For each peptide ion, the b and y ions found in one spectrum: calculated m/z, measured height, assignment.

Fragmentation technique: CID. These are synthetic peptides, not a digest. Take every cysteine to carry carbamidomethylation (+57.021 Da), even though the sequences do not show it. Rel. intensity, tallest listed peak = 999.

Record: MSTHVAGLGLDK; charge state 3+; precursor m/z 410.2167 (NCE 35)
549.301[999] (y11++),
505.785[152] (y10++),
602.351[64] (y6),
432.245[59] (y4),
673.388[53] (y7),
455.261[44] (y9++),
457.186[26] (b4),
314.150[22] (b6++),
386.732[19] (y8++),
278.631[18] (b5++),
219.080[14] (b2),
399.202[13] (b8++),
772.456[12] (y8),
545.329[9] (y5),
684.313[8] (b7),
541.769[8] (b11++),
375.224[7] (y3),
556.255[7] (b5),
273.168[6] (y5++),
262.140[5] (y2),
147.113[4] (y1),
216.626[4] (y4++),
627.292[4] (b6),
337.198[4] (y7++),
797.397[4] (b8),
342.660[3] (b7++),
301.679[3] (y6++),
427.713[3] (b9++),
229.097[2] (b4++),
854.419[2] (b9),
909.515[2] (y9),
484.255[1] (b10++),
320.127[1] (b3),
188.116[1] (y3++),
967.503[1] (b10)

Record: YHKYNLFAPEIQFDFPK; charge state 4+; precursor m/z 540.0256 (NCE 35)
632.311[999] (b10++),
688.854[577] (b11++),
653.329[576] (y5),
459.571[338] (b11+++),
752.883[286] (b12++),
781.388[270] (y6),
391.198[227] (y6++),
391.234[227] (y3),
502.258[218] (b12+++),
447.740[136] (y7++),
506.261[115] (y4),
519.264[110] (b8++),
421.877[67] (b10+++),
551.280[60] (b13+++),
327.168[54] (y5++),
883.930[33] (b14++),
512.261[31] (y8++),
244.166[28] (y2),
638.646[26] (b15+++),
378.863[23] (b9+++),
589.623[22] (b14+++),
670.996[20] (b16+++),
783.404[19] (y13++),
567.790[17] (b9++),
894.472[16] (y7),
483.745[14] (b7++),
410.211[12] (b6++),
669.840[11] (y11++),
665.344[10] (y16+++),
215.116[8] (b3++),
301.130[8] (b2),
596.306[8] (y10++),
819.415[7] (b6),
592.288[5] (b4),
706.331[5] (b5),
560.787[5] (y9++),
826.417[5] (b13++),
429.224[5] (b3),
1037.520[5] (b8),
957.465[5] (b15++),
726.382[4] (y12++),
619.658[3] (y15+++),
966.483[3] (b7),
346.512[2] (b8+++),
196.121[1] (y3++),
198.101[1] (b4+++),
236.115[1] (b5+++),
928.983[1] (y15++),
1023.515[1] (y8),
1134.573[1] (b9),
1120.567[1] (y9),
997.512[1] (y16++),
1263.616[1] (b10),
1376.700[1] (b11)

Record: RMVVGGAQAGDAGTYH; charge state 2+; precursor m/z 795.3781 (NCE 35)
1042.510[999] (b11),
1434.679[667] (b15),
548.246[603] (y5),
1271.616[202] (b14),
1113.547[173] (b12),
870.461[152] (b9),
720.295[119] (y7),
1104.470[118] (y12),
671.366[106] (b7),
486.286[100] (b4),
319.140[99] (y2),
636.312[69] (b14++),
717.328[69] (y15++),
717.843[69] (b15++),
1170.568[63] (b13),
477.209[59] (y4),
927.483[50] (b10),
1203.539[47] (y13),
600.329[46] (b6),
663.273[44] (y6),
387.217[41] (b3),
1433.648[36] (y15),
521.759[34] (b11++),
543.307[33] (b5),
799.424[26] (b8),
1047.449[25] (y11),
288.149[25] (b2),
557.277[21] (b12++),
585.788[21] (b13++),
400.216[20] (b8++),
420.188[15] (y3),
1302.607[14] (y14),
602.273[11] (y13++),
919.390[11] (y9),
990.428[8] (y10),
460.199[8] (y9++),
464.245[5] (b10++),
396.170[3] (y8++)

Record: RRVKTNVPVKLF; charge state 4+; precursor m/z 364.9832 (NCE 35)
427.770[999] (b7++),
603.386[932] (y5),
302.197[851] (y5++),
285.515[655] (b7+++),
270.690[435] (b4++),
378.235[187] (b6++),
431.282[133] (b11+++),
317.866[127] (b8+++),
506.334[115] (y4),
166.086[56] (y1),
350.889[54] (b9+++),
407.265[53] (y3),
525.830[42] (b9++),
351.731[31] (y6++),
321.214[17] (b5++),
252.493[16] (b6+++),
393.588[16] (b10+++),
279.170[12] (y2),
589.878[10] (b10++),
434.275[7] (y11+++),
313.210[7] (b2),
476.296[6] (b8++),
157.108[5] (b2++),
540.373[5] (b4),
702.455[4] (y6),
214.478[3] (b5+++),
412.278[3] (b3),
206.643[3] (b3++),
523.324[3] (y9++),
382.241[2] (y10+++),
572.858[2] (y10++),
138.097[1] (b3+++),
204.136[1] (y3++),
459.276[1] (y8++),
641.421[1] (b5),
105.075[1] (b2+++)

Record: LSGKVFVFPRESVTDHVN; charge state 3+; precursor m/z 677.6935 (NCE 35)
900.406[999] (y8),
900.476[999] (b16++),
773.886[754] (y13++),
774.433[754] (b14++),
831.946[635] (b15++),
823.420[483] (y14++),
950.010[456] (b17++),
485.308[146] (b5),
700.352[141] (y12++),
585.263[136] (y5),
731.445[81] (b7),
878.513[79] (b8),
915.979[75] (y16++),
887.468[73] (y15++),
959.495[72] (y17++),
650.818[70] (y11++),
577.283[61] (y10++),
723.909[60] (b13++),
386.185[60] (y7++),
386.240[60] (b4),
632.377[55] (b6),
369.188[54] (y3),
566.337[50] (b10++),
232.129[31] (y2),
771.363[28] (y7),
1153.560[21] (y10),
630.859[17] (b11++),
484.215[15] (y4),
684.331[9] (y6),
1300.628[9] (y11),
528.757[9] (y9++),
439.760[5] (b8++),
201.123[4] (b2),
1645.833[3] (y14),
1662.885[3] (b15),
488.287[3] (b9++),
975.566[2] (b9),
258.145[2] (b3),
1399.696[2] (y12),
1547.858[1] (b14),
1446.810[1] (b13),
243.158[1] (b5++),
1260.710[1] (b11),
1056.507[1] (y9),
1546.765[1] (y13),
1347.742[1] (b12),
1131.667[1] (b10)